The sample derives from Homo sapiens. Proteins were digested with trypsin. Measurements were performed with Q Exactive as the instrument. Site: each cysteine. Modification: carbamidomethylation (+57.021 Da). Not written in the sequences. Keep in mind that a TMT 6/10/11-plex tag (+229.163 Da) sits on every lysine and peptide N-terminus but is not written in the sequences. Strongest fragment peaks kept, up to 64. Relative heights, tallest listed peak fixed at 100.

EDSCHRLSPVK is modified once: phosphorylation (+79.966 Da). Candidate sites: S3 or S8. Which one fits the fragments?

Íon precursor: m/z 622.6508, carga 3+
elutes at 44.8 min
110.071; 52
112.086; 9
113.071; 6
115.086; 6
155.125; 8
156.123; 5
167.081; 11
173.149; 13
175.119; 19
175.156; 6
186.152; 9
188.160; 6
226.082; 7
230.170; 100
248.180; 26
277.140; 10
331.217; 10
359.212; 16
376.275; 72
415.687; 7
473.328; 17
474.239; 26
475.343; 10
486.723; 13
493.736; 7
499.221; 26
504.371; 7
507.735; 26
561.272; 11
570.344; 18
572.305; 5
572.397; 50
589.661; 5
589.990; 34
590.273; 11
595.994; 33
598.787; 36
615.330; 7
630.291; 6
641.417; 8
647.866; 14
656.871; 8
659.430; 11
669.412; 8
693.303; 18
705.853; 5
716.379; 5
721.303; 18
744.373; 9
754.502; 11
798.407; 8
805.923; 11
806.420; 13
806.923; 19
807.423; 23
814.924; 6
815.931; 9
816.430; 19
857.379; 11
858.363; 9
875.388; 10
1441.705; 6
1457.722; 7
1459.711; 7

Looking at b6^2 at 507.735, b3 at 561.272 and b4 at 721.303, the match is with S8, not with S3. EDSCHRLS(+79.97)PVK, modified at S8.

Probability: 0.99
Ions assigned:
- 110.071: imm. H
- 112.086: imm. R-17
- 230.170: whole tag
- 331.217: a1
- 359.212: b1
- 376.275: y1
- 474.239: b2
- 475.343: y2
- 499.221: b6-17^2
- 507.735: b6^2
- 561.272: b3
- 572.397: y3
- 589.990: precursor-98^3
- 598.787: b8-98^2
- 641.417: y4-98
- 647.866: y9-98^2
- 693.303: a4
- 721.303: b4
- 754.502: y5-98
- 858.363: b5